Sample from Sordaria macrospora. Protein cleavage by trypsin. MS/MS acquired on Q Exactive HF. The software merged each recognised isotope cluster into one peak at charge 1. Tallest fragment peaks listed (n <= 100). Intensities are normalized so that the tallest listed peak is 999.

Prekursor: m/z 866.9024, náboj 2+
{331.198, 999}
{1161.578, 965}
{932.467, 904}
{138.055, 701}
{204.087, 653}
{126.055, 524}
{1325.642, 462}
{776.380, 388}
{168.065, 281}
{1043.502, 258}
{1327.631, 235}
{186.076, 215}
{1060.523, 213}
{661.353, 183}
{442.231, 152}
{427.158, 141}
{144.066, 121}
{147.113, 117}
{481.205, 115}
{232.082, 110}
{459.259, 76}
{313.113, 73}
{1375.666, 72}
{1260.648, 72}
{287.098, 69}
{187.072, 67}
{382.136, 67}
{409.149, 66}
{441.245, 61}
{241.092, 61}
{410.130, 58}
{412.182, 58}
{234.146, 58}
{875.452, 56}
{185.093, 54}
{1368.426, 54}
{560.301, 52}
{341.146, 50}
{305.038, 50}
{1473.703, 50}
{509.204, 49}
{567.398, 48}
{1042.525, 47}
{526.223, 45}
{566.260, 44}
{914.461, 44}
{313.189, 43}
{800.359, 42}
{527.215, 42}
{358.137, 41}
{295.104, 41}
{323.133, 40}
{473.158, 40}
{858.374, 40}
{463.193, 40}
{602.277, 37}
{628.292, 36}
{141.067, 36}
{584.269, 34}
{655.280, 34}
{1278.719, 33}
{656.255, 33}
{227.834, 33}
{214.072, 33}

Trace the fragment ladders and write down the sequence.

The 2+ precursor at m/z 866.9024 corresponds to a neutral mass of 1731.790 Da.

y-ion series, C-terminus onward, starting at 19.018 (water plus a proton):
y1 147.113: +128.095 = K
y2 234.146: +87.033 = S
y3 331.198: +97.052 = P
y4 459.259: +128.061 = Q
y5 560.301: +101.042 = T
y6 661.353: +101.052 = T
y7 776.380: +115.027 = D
y8 875.452: +99.072 = V
y9 932.467: +57.015 = G
y10 1060.523: +128.056 = Q
y11 1161.578: +101.055 = T
y12 1260.648: +99.070 = V
y13 1375.666: +115.018 = perhaps D
Remainder from the last y ion to MH+: 357.13 = a stretch of undetermined residues

For the b series, read from the N-terminus and start from a proton (1.007):
b ion 187.072: +186.065 = a gap that could be W, or A + D, or E + G
b ion 358.137: +171.065 = a gap that could be G + N
b ion 473.158: +115.021 = perhaps D

Partial sequence: [gap 186.065][gap 171.065][gap 115.021]VTQGVDTTQPSK.

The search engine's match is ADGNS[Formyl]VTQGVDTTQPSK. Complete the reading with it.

186.065: AD, 186.064 by calculation
171.065: GN, 171.064 by calculation
115.021: S[Formyl], 115.027 by calculation
Peptide mass: 1731.791 Da (calculated).

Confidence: 0.90
Assigned peaks: 147.113 (y1+) | 185.093 (internal-PS) | 187.072 (b2+) | 234.146 (y2+) | 287.098 (internal-DGN) | 313.189 (y3-H2O+) | 331.198 (y3+) | 358.137 (b4+) | 441.245 (y4-H2O+) | 442.231 (y4-NH3+) | 459.259 (y4+) | 473.158 (b5+) | 560.301 (y5+) | 655.280 (b7-H2O+) | 656.255 (b7-NH3+) | 661.353 (y6+) | 776.380 (y7+) | 858.374 (b9+) | 875.452 (y8+) | 914.461 (y9-H2O+) | 932.467 (y9+) | 1042.525 (y10-H2O+) | 1043.502 (y10-NH3+) | 1060.523 (y10+) | 1161.578 (y11+) | 1260.648 (y12+) | 1375.666 (y13+)